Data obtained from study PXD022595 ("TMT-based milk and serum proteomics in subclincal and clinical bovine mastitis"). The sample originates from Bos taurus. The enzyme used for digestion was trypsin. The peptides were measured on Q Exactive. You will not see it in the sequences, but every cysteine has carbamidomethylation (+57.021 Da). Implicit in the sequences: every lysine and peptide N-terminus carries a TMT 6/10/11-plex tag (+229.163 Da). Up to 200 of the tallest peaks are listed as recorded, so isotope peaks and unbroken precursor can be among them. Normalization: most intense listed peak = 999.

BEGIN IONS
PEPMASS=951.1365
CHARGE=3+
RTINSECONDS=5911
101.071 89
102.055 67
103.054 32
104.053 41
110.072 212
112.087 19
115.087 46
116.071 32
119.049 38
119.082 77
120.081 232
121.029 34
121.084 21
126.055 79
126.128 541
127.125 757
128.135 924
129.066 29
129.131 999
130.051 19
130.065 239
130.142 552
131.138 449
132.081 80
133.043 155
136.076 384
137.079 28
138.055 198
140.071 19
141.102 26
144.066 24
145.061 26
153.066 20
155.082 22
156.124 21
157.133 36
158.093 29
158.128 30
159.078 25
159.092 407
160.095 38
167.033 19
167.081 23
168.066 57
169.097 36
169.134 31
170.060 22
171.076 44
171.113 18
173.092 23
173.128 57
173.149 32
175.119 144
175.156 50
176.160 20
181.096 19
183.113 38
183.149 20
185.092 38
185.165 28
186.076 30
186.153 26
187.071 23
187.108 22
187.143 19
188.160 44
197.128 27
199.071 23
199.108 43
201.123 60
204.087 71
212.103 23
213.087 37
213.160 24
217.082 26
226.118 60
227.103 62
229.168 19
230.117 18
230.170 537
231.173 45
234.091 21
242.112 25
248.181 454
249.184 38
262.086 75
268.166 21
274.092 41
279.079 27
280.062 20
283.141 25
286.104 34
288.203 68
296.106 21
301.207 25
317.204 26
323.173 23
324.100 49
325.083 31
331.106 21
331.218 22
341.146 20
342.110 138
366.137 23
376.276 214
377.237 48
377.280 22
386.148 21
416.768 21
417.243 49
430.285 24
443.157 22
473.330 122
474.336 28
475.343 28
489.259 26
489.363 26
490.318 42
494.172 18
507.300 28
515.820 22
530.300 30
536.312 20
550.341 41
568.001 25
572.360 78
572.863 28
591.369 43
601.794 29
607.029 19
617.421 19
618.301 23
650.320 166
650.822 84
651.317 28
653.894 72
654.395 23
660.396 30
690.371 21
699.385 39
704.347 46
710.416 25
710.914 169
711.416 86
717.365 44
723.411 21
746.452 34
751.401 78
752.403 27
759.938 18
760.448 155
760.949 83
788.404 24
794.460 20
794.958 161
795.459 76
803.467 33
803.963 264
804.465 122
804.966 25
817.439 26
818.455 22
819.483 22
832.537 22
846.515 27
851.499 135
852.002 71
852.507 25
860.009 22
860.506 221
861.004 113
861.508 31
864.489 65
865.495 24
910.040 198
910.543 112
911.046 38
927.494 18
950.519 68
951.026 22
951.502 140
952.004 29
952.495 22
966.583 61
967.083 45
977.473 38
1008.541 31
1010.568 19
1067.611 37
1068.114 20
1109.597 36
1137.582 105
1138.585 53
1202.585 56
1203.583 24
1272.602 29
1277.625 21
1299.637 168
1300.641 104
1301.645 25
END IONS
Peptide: FITCISGEWTQPPQCIATDELR - very high, 99%
Mods: only the fixed ones
Formula: C122[13C]4H196N31[15N]O39S2
Calculated mass: 2850.3883 Da
Error: -0.2 ppm
Share of listed intensity explained: 47%
Cleavages seen: 14 of 21
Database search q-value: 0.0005
Measured neutral mass: 2850.388 Da
Peak identities:
ion	m/z
immonium Q	101.071
immonium E	102.055
immonium R-NH3	112.087
immonium F	120.081
immonium F M+1	121.084
reporter ion	126.128
reporter ion	127.125
reporter ion	128.135
reporter ion	129.131
reporter ion	130.142
reporter ion	131.138
immonium C(cam)	133.043
y1-NH3	158.093
immonium W	159.092
immonium W M+1	160.095
y1	175.119
whole tag	230.170
whole tag M+1	231.173
y2	288.203
internal QPP	323.173
b1	377.237
internal PQC	386.148
y3	417.243
b2	490.318
b3	591.369
y10^2	601.794
y11^2	650.320
y11^2 M+1	650.822
a4	723.411
b4	751.401
b4 M+1	752.403
y7	817.439
b5	864.489
b5 M+1	865.495
y8	977.473
b7	1008.541
b8	1137.582
b8 M+1	1138.585
y10	1202.585
y10 M+1	1203.583
y11	1299.637
y11 M+1	1300.641
y11 M+2	1301.645